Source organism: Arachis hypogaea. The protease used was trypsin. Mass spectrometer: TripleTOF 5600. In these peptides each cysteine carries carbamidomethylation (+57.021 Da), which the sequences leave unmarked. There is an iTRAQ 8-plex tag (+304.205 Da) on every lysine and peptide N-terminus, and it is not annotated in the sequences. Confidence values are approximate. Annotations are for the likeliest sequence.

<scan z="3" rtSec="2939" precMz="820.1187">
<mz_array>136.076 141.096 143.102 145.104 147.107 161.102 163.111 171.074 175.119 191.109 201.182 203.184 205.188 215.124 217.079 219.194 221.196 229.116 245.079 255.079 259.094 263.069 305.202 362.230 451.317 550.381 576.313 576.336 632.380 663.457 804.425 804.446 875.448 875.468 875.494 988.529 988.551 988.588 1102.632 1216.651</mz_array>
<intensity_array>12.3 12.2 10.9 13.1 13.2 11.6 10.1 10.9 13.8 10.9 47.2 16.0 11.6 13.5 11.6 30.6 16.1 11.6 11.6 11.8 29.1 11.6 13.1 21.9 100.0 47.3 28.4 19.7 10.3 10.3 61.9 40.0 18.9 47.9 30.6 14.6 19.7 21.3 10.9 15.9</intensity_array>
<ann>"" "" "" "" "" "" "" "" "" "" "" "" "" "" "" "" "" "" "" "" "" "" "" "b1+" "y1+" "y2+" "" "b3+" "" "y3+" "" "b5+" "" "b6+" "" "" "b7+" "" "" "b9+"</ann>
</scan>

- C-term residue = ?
  Lysine, K.

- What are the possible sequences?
  GVDLDALLDM(+15.99)STDELVK
Confidence: 99%

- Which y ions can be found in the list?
  y1, y2 and y3.

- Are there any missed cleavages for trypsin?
  None.